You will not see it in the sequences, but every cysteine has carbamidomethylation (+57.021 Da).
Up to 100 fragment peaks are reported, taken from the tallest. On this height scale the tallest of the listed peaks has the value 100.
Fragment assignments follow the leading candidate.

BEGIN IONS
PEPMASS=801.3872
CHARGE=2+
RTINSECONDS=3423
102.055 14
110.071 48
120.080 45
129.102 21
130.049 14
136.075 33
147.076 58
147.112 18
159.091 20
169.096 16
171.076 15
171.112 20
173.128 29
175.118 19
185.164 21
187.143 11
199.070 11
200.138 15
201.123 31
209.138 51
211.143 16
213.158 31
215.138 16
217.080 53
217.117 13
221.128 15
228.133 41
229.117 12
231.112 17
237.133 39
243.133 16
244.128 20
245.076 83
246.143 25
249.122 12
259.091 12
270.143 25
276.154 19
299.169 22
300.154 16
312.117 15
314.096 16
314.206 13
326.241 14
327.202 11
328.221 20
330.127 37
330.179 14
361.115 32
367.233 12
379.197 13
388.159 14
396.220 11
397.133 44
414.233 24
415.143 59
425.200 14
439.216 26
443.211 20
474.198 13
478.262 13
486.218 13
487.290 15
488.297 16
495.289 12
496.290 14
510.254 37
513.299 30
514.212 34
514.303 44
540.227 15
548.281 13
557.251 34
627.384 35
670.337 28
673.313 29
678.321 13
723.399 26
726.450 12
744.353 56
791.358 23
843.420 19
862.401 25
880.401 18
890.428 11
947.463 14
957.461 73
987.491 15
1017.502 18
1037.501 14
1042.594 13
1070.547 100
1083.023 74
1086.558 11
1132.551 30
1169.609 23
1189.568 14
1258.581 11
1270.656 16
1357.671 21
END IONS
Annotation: y1 = 147.112, y2 = 276.154, y3 = 439.216, y4 = 510.254, y5 = 673.313, y6 = 744.353, y7 = 843.420, y8 = 957.461, y9 = 1070.547, y10 = 1169.609, y11 = 1270.656, b2 = 245.076, y1-H2O = 129.102, y12-H2O^2+ = 670.337, b3-H2O = 314.096, b4-H2O = 415.143, b5-H2O = 514.212, a2 = 217.080, int. TVL = 314.206, int. VLN = 327.202, immonium E = 102.055, immonium Y = 136.075
Leading candidate: DESTVLNVAYAYEK [high]
Modified residues: none
Elemental formula: C71H108N16O26
Theoretical neutral mass: 1600.7621 Da
Mass error: -1.4 ppm
Cleavages seen: 12 of 13
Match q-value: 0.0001
Observed mass: 1600.760 Da
Termini: one end was not made by the enzyme
Order taken from the database: D1-E2

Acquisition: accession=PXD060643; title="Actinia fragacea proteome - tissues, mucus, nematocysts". Sample source (organism): Actinia fragacea. Experimental condition: extract: SDT buffer protein extract, trypsin digest. Cleaved with trypsin. Note that the data were acquired on Q Exactive HF with HCD fragmentation.